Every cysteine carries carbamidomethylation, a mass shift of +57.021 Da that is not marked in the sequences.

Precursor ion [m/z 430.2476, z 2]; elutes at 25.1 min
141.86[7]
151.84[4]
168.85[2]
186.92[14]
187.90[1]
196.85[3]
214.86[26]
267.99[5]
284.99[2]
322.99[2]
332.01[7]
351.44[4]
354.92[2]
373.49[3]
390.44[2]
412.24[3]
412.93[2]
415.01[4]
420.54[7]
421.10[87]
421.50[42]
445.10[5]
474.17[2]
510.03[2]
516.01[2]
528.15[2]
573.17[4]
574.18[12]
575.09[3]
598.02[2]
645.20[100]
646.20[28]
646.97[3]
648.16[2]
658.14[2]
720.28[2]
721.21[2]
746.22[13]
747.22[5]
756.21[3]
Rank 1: LTAELGGAK (almost certain, 99%)
Precursor mass error: -0.5 ppm | Intensity explained: 76% | Measured neutral mass: 858.481 Da
Matched peaks:
186.92 a(2)
196.85 b(2)-H2O
214.86 b(2)
267.99 b(3)-H2O
322.99 y(7)²⁺
332.01 y(4)
373.49 y(8)²⁺
415.01 b(4)
421.10 precursor-H2O²⁺
445.10 y(5)
528.15 b(5)
574.18 y(6)
575.09 y(6)+i
645.20 y(7)
646.20 y(7)+i
746.22 y(8)
747.22 y(8)+i

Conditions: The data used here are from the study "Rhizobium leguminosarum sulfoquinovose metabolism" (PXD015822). The biological material was derived from Rhizobium cf. leguminosarum. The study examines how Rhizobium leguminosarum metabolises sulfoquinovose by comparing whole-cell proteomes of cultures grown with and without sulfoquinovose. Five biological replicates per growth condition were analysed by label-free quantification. Sample conditions: material: whole cell lysate; treatment: sulfoquinovose. The protein sample was treated with trypsin for digestion. Measured on LTQ Orbitrap Elite (CID). Fragment m/z values are accurate only to about 0.5.